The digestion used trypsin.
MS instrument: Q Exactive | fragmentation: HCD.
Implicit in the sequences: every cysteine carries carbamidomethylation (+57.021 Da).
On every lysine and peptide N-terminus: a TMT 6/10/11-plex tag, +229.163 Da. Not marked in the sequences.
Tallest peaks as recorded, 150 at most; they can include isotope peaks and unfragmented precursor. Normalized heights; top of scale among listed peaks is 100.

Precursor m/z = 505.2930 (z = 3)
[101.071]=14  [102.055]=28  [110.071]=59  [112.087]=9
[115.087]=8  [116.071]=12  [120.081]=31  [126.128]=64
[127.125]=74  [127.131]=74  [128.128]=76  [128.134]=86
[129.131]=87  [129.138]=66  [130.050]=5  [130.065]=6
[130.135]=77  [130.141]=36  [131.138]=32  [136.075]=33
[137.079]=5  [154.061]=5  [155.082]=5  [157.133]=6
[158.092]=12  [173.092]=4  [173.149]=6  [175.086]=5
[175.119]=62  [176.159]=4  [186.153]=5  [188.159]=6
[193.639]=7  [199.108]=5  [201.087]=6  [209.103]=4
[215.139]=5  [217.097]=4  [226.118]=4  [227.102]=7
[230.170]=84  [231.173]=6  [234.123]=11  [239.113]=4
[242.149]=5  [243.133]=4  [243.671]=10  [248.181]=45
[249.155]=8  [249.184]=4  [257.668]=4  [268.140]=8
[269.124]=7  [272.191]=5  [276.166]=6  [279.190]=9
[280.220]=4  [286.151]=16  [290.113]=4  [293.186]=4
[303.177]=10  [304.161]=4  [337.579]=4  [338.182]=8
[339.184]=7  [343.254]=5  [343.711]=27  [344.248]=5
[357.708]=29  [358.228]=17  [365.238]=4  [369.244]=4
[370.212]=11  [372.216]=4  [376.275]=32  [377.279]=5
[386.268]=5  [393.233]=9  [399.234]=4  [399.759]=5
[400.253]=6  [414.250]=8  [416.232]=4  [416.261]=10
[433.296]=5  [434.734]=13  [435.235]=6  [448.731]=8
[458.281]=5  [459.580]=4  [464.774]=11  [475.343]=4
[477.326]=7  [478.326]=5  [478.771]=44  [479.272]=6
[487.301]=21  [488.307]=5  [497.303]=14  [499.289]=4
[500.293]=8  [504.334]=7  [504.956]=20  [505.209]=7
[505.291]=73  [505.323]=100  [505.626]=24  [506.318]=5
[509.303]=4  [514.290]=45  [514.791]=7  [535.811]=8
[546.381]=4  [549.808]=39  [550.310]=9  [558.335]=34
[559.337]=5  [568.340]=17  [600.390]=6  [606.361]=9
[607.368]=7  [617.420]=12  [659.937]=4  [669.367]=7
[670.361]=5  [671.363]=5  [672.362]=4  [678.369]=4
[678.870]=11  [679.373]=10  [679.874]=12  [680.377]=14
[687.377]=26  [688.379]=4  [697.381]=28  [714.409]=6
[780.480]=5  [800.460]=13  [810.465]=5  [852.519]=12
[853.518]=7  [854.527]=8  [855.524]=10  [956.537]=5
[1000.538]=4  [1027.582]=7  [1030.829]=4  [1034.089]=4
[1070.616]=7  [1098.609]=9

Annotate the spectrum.
101.071: Q immonium
102.055: E immonium
112.087: R-NH3 immonium
126.128: tag reporter
127.125: tag reporter
127.131: tag reporter
128.128: tag reporter
128.134: tag reporter
129.131: tag reporter
129.138: tag reporter
130.135: tag reporter
130.141: tag reporter
131.138: tag reporter
158.092: y1-NH3
175.119: y1
193.639: b1 2+
230.170: tag ion
231.173: tag ion iso1
249.155: b2-NH3 2+
257.668: b2 2+
286.151: y2-NH3
293.186: b3 2+
303.177: y2
357.708: b4 2+
386.268: b1
399.234: y3-NH3
414.250: b5 2+
416.261: y3
478.771: b6 2+
479.272: b6 2+ iso1
487.301: y4
488.307: y4 iso1
497.303: b2-NH3
499.289: precursor-H2O 3+
505.291: precursor 3+
505.626: precursor 3+ iso1
514.290: b7 2+
514.791: b7 2+ iso1
549.808: b8 2+
550.310: b8 2+ iso1
558.335: y5
559.337: y5 iso1
568.340: b3-NH3
669.367: y6-H2O
687.377: y6
688.379: y6 iso1
697.381: b4-NH3
714.409: b4
800.460: y7
810.465: b5-NH3
956.537: b6
1000.538: y9
1070.616: a8
1098.609: b8

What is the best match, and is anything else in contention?
RQAELEAAIQR (very strong, 99%)